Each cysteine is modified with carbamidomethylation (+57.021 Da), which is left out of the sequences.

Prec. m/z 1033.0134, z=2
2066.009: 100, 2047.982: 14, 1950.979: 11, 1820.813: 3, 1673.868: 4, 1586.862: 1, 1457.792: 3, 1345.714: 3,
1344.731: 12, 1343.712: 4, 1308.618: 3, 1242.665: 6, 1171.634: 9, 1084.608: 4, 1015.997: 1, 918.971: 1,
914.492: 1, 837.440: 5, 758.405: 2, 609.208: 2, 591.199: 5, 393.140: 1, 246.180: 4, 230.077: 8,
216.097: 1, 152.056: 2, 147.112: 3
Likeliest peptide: N(+0.98)NYSEITASGLRPTGQEVK
Conf.: 55%
Alternatives: NN(+0.98)YSEITASGLRPTGQEVK (prob. 40%)
Protein match: Acetyl-CoA carboxylase (pod-2, H2L0M0)
Location: 1047-1065
Organism: Caenorhabditis elegans
Neutral mass: 2064.012 Da
Marked peaks, assuming the first:
147.112 y1
246.180 y2
758.405 y7
914.492 y8
1084.608 y10
1171.634 y11
1242.665 y12
1343.712 y13
230.077 b2
393.140 b3
609.208 b5
591.199 b5-H2O
216.097 ASG internal

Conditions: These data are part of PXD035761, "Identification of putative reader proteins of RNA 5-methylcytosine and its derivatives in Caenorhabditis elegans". The sample analysed here came from Caenorhabditis elegans. Sample conditions: material: whole worm lysate, RNA bait pulldown; time: gravid adult; medium: NGM plates with E. coli HB101. Protease: trypsin. Spectrometer: Q Exactive. The software merged each recognised isotope cluster into one peak at charge 1.